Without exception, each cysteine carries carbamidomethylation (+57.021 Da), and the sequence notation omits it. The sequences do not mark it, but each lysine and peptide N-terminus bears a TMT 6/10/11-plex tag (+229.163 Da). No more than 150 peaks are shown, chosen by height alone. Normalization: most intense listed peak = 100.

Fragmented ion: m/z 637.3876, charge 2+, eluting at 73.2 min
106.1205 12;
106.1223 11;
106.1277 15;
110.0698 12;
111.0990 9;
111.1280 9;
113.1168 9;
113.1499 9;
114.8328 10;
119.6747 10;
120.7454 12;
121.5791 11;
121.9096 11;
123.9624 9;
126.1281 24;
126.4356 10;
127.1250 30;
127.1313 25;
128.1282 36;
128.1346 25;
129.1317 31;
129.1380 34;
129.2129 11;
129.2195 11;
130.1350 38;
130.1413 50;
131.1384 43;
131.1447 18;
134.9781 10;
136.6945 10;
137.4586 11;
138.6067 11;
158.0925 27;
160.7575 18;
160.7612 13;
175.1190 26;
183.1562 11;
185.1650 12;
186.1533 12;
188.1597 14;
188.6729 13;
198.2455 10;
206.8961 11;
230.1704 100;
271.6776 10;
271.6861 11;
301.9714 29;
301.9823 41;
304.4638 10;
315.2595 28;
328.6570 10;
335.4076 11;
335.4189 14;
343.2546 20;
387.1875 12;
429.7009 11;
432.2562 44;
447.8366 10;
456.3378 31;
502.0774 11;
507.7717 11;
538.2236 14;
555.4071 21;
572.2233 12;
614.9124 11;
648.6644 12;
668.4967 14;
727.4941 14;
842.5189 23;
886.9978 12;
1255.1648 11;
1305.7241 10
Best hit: ILVATDVASR (99%)
Formula: C53[13C]4H101N14[15N]O17
Calculated mass: 1272.7604 Da
Precursor mass error: +0.2 ppm
Intensity explained: 54%
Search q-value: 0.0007
Protein: RNA helicase (Dmel\CG7878, Q7K4L8)
Residues: 582-591
Protein's organism: Drosophila melanogaster
Measured neutral mass: 1272.761 Da
Order not shown by the fragments: A4-T5, V7-S9
Peak annotations:
- y1, 175.1190
- y4, 432.2562
- b1, 343.2546
- b2, 456.3378
- b3, 555.4071
- b5, 727.4941
- b6, 842.5189
- y1-NH3, 158.0925
- a1, 315.2595
- int. VATD, 387.1875
- tag ion, 230.1704
- tag reporter, 126.1281
- tag reporter, 127.1250
- tag reporter, 127.1313
- tag reporter, 128.1282
- tag reporter, 128.1346
- tag reporter, 129.1317
- tag reporter, 129.1380
- tag reporter, 130.1350
- tag reporter, 130.1413
- tag reporter, 131.1384
- tag reporter, 131.1447

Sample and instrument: Sample origin: Drosophila melanogaster. Conditions of this sample: material: whole embryos; time: 3-5 h after egg laying (post-MZT); extract: iPOND streptavidin pull-down of EdU-labelled nascent chromatin; multiplexed conditions: EdU pulse and thymidine chase replicates. The sample was digested using trypsin. The technique used to fragment the peptides was HCD.